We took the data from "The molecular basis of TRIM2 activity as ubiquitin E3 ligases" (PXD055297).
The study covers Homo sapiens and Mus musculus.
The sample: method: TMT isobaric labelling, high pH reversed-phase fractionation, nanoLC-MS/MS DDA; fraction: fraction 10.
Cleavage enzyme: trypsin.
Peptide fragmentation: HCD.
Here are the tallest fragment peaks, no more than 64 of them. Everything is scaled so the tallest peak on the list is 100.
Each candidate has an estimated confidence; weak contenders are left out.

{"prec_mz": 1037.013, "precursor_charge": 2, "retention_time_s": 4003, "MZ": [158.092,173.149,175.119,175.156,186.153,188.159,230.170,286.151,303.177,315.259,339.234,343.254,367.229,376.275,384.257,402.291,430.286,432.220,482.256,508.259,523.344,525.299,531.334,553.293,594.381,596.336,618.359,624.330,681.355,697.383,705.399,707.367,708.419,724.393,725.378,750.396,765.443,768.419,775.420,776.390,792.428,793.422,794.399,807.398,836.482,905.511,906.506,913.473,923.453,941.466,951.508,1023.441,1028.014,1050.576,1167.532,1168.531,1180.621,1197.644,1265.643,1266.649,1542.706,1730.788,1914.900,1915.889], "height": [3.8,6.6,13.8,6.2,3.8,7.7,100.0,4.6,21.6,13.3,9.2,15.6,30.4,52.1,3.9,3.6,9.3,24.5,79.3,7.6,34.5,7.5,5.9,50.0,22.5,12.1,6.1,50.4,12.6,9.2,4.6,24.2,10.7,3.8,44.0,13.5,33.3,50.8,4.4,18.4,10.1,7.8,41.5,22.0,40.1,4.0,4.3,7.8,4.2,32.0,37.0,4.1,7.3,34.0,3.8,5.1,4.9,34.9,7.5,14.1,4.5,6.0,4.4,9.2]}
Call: (tmt)-LSTSSSISSADLFDEQR isolated at M+1
Estimated probability: 50%
Other candidates: none in contention
Neutral mass: 2072.011 Da (M+1 peak)
Annotation: cleaved tag (230.170) | y3+ (432.220) | y6+ (807.398) | y2+ (303.177) | b1+ (343.254) | b11+ M+1 (1266.649) | y1+ (175.119) | a1+ (315.259) | b6+ (792.428) | b2+ (430.286) | b11+ (1265.643) | prec-NH3++ (1028.014) | b4+ (618.359) | b3+ (531.334) | y10+ M+1 (1168.531) | b5+ (705.399) | y2-NH3+ (286.151) | b7+ (905.511) | y1-NH3+ (158.092) | y10+ (1167.532) | a2+ (402.291)